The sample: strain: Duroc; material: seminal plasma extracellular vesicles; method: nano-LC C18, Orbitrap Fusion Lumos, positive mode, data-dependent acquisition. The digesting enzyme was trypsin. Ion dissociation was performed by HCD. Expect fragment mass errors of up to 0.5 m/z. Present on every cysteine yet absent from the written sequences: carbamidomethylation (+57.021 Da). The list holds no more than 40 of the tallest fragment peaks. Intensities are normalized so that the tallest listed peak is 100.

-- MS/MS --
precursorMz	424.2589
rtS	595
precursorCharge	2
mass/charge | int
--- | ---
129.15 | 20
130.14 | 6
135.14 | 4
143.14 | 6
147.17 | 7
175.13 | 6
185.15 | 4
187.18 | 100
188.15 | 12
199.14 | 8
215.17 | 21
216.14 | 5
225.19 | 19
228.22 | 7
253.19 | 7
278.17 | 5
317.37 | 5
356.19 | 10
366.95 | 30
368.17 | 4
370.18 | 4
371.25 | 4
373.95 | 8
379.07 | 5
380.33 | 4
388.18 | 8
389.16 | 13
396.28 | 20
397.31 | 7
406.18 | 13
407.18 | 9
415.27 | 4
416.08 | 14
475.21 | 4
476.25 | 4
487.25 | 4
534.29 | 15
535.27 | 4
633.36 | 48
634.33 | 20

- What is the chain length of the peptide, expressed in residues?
  It contains 7 residues.

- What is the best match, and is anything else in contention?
  TIVKQMK (near certain)

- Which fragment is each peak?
  y(1)-H2O = 129.15, y(1) = 147.17, a(2) = 187.18, b(2) = 215.17, y(2) = 278.17, y(5)++ = 317.37, y(3)-H2O = 388.18, y(3)-NH3 = 389.16, y(3) = 406.18, parent-H2O++ = 415.27, y(4) = 534.29, y(4) iso1 = 535.27, y(5) = 633.36, y(5) iso1 = 634.33

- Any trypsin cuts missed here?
  1 left uncut: after K4.

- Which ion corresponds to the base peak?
  m/z 187.18: a(2), the first 2 residues (TI), charge 1+, minus CO.